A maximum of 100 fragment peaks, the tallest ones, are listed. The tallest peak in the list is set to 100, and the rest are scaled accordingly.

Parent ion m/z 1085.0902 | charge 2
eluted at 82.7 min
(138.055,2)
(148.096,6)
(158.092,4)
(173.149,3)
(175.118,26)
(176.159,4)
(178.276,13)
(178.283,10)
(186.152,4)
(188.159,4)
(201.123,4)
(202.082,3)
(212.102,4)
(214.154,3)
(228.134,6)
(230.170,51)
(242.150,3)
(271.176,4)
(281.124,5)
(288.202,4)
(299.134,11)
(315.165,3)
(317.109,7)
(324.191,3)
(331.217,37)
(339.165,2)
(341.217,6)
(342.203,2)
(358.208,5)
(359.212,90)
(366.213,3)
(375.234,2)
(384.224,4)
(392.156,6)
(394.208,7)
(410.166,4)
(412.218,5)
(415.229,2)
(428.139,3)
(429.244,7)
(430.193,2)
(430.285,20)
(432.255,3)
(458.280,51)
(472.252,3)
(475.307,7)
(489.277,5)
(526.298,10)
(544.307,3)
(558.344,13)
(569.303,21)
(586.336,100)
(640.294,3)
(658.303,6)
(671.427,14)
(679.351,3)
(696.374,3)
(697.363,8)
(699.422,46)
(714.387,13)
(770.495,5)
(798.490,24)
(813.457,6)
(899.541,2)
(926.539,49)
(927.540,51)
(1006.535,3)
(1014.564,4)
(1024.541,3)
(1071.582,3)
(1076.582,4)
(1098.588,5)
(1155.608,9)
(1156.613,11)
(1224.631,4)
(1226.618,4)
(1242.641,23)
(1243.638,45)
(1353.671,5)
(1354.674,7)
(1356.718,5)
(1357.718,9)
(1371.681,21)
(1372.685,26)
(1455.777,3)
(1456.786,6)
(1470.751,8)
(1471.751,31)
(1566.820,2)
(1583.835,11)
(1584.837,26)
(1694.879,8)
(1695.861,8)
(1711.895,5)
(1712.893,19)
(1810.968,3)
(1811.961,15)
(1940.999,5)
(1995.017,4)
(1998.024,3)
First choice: [+229.1629]-VQQVESGGELVK[+100.0160]PGGSLR
Estimated confidence: about even, 45%
Competing matches: [+229.1629]-VQQEVSGGELVK[+100.0160]PGGSLR - less likely, 35%; [+229.1629]-VQQVESGGEVLK[+100.0160]PGGSLR - less likely, 5%
The order of two neighbouring residues is in doubt.
Neutral mass: 2168.166 Da
Assignments for the leading candidate: 158.092 y1-NH3, 175.118 y1, 202.082 internal SGG, 212.102 internal PGG, 230.170 cleaved tag, 271.176 y2-NH3, 288.202 y2, 299.134 internal PGGS, 315.165 internal GGSL, 324.191 internal ELV-H2O, 342.203 internal ELV, 358.208 y3-NH3, 375.234 y3, 412.218 internal PGGSL, 415.229 y4-NH3, 432.255 y4, 472.252 y5-NH3, 489.277 y5, 569.303 y6-NH3, 586.336 y6, 813.457 b5, 1076.582 precursor-NH3++, 1356.718 y13, 1357.718 y13 isotope, 1566.820 b12-NH3, 1583.835 b12, 1584.837 y15, 1694.879 y16-H2O, 1695.861 y16-NH3, 1712.893 y16

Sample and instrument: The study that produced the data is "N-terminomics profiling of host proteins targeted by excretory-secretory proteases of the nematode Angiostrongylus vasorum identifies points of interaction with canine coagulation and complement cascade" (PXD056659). Species in the dataset: Canis lupus familiaris and Angiostrongylus vasorum. Sample conditions: material: plasma (citrate); health: healthy; tmt channels: Angiostrongylus vasorum ESP-treated and PBS control, 5 dogs each; extract: post-polymer N-terminal peptides (TAILS). Protease used: trypsin. The fragmentation method was HCD, and the measurements were made on Orbitrap Fusion Lumos.